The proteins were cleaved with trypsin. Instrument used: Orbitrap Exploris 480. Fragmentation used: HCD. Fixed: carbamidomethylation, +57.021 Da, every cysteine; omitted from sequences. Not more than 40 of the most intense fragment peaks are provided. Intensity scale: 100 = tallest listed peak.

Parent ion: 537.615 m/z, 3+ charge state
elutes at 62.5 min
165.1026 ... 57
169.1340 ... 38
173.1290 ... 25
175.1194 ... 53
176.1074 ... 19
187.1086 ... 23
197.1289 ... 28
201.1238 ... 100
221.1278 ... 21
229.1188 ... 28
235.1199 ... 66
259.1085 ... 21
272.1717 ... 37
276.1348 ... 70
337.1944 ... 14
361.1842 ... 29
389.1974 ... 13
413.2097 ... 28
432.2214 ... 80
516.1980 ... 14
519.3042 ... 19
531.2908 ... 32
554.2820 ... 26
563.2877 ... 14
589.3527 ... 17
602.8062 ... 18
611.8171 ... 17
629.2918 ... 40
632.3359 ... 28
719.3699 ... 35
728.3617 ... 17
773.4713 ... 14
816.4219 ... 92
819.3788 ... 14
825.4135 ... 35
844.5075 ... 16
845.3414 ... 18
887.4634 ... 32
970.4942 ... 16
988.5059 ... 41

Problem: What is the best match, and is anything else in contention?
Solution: FQIPHTAPSTVAGER (near certain, 99%)

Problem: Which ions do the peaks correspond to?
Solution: 173.13 (internal TV-CO) | 175.12 (y1) | 201.12 (internal TV) | 235.12 (internal PH) | 259.11 (b2-NH3) | 276.13 (b2) | 361.18 (y3) | 432.22 (y4) | 531.29 (y5) | 554.28 (y11-H2O(2+)) | 563.29 (y11(2+)) | 602.81 (y12-H2O(2+)) | 611.82 (y12(2+)) | 632.34 (y6) | 719.37 (y7) | 816.42 (y8) | 887.46 (y9) | 970.49 (y10-H2O) | 988.51 (y10)

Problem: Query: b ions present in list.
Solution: b2.